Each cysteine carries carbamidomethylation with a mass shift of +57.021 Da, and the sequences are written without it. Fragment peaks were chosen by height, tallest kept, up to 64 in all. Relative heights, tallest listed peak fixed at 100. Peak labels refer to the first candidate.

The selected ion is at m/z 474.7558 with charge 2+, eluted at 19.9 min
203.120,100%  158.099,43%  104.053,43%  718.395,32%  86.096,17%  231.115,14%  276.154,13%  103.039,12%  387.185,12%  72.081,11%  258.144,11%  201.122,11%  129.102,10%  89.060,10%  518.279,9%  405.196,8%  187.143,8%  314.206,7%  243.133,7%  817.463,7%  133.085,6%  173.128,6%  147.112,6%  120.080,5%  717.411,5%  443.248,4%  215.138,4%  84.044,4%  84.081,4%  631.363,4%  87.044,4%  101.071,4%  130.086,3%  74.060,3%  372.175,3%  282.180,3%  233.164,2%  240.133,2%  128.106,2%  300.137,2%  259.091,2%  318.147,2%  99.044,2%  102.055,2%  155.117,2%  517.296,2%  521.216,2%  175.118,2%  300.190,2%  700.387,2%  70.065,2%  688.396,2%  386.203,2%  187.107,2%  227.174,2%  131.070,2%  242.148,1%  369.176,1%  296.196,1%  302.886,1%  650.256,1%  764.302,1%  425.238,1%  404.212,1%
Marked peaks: {"y1": 147.112, "y2": 276.154, "y3": 405.196, "y4": 518.279, "y5": 631.363, "y6": 718.395, "y7": 817.463, "b2": 231.115, "b3": 318.147, "y1-H2O": 129.102, "y1-NH3": 130.086, "y2-H2O": 258.144, "y3-H2O": 387.185, "y6-H2O": 700.387, "b3-H2O": 300.137, "a2": 203.120, "internal SL-CO": 173.128, "internal VS": 187.107, "internal SL": 201.122, "internal LQ[Deamidated]-CO": 215.138, "internal LL": 227.174, "internal LQ[Deamidated]": 243.133, "internal Q[Deamidated]E": 259.091, "internal VSL-H2O": 282.180, "internal SLL-H2O": 296.196, "internal VSL": 300.190, "internal SLL": 314.206, "internal LQ[Deamidated]E": 372.175, "internal SLLQ[Deamidated]": 443.248, "immonium V": 72.081, "immonium E-H2O": 84.044, "immonium K-NH3": 84.081, "immonium L/I": 86.096, "immonium E": 102.055, "immonium M": 104.053}
Proposed peptides:
- MVSLLQ[Deamidated]EK (confidence 0.95)
Modified residues: deamidation on Q6
Chemical formula: C41H73N9O14S
Calculated monoisotopic mass: 947.4998 Da
Share of listed intensity explained: 74%
Cleavages seen: 7 of 7
Order not shown by the fragments: none

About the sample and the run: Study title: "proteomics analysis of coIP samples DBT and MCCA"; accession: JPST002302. The specimen is from Mus musculus. Sample details: genotype: wild type; treatment: anti-DBT antibody pull-down. Proteolysis: trypsin. Measured on Q Exactive (HCD).